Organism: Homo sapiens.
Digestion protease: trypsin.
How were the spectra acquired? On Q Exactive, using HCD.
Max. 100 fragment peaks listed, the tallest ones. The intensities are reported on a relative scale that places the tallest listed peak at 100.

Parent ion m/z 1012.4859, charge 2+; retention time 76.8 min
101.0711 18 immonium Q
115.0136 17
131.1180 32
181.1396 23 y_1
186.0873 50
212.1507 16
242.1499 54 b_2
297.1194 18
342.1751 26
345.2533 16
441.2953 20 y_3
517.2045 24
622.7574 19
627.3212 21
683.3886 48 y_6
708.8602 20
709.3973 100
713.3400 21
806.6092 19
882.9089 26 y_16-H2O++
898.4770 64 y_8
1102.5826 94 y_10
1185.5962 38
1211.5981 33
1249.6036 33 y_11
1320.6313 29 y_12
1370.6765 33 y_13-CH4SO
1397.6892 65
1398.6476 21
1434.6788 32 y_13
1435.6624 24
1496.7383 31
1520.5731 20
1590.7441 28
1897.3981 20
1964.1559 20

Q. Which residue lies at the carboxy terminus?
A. R, arginine.

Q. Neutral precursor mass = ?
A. Applying (m/z − 1.00728) × 2 yields 2022.957 Da.

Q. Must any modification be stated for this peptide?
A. Yes, specifically oxidation on M8 and a heavy SILAC label on R18.

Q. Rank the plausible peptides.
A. LQQGYNAM[Oxidation]GFSQGGQFLR[Label:13C(6)] - 0.90